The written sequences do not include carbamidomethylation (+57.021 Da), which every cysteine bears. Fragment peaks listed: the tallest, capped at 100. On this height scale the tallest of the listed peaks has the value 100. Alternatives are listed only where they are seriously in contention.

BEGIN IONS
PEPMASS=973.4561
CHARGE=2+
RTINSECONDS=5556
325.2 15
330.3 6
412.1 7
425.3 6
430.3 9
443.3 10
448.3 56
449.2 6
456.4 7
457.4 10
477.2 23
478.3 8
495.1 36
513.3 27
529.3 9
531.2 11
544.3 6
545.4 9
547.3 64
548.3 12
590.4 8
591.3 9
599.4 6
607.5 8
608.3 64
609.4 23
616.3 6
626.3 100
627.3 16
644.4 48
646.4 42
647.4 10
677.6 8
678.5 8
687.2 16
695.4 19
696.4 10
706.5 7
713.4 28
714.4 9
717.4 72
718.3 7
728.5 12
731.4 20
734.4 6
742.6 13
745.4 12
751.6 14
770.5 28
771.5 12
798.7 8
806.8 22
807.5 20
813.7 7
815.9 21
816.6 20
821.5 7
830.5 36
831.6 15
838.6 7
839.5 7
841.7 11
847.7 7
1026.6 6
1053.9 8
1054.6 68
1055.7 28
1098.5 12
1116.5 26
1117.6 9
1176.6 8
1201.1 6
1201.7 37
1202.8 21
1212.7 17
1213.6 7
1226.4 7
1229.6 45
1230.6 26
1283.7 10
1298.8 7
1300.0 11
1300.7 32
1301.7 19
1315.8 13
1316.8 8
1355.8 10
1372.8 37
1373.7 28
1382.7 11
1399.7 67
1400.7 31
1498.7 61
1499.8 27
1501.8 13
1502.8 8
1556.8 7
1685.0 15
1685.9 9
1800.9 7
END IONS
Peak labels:
448.3,y4
547.3,y5 +V
646.4,y6 +V
717.4,y7 +A
830.5,y8 +L
1054.6,y10 +SH
1201.7,y11 +F
1315.8,y12 +N
1372.8,y13 +G
687.2,y13^2
1501.8,y14 +E
751.6,y14^2
815.9,y15^2 +E
745.4,b7
1116.5,b10 +FSH
1229.6,b11 +L
1300.7,b12 +A
1399.7,b13 +V
1498.7,b14 +V
1685.0,b16 +GE
430.3,y4-H2O
529.3,y5-H2O
1298.8,y12-NH3
742.6,y14-H2O^2
728.5,b7-NH3
1098.5,b10-H2O
1382.7,b13-NH3
449.2,y4 13C
548.3,y5 13C
647.4,y6 13C
718.3,y7 13C
831.6,y8 13C
1055.7,y10 13C
1117.6,b10 13C
1202.8,y11 13C
1230.6,b11 13C
1301.7,b12 13C
1316.8,y12 13C
1373.7,y13 13C
1400.7,b13 13C
1499.8,b14 13C
1502.8,y14 13C
1685.9,b16 13C
Suggested sequence: ISDEEGNFSHLAVVGEDK
Conf.: 0.99
Calculated mass: 1944.9065 Da
Precursor mass error: -4.5 ppm
Intensity explained: 56%
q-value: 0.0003
From protein: Lipoprotein (Bd3070, Q6MIS8)
Location: 201-218
Neutral mass: 1944.898 Da
Stretches of unproven order: I1-D3, S9-H10, G15-E16, D17-K18

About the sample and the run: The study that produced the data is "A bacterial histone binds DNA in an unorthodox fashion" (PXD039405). Conditions of this sample: organism: Bdellovibrio bacteriovorus; material: cells; extract: sucrose gradient top fraction (soluble cytosolic proteins); method: LTQ Orbitrap Velos, CID, 120 min stepped gradient. The proteins were cleaved with trypsin. Fragmentation used: CID. The fragment scans are low resolution (about ±0.5 m/z).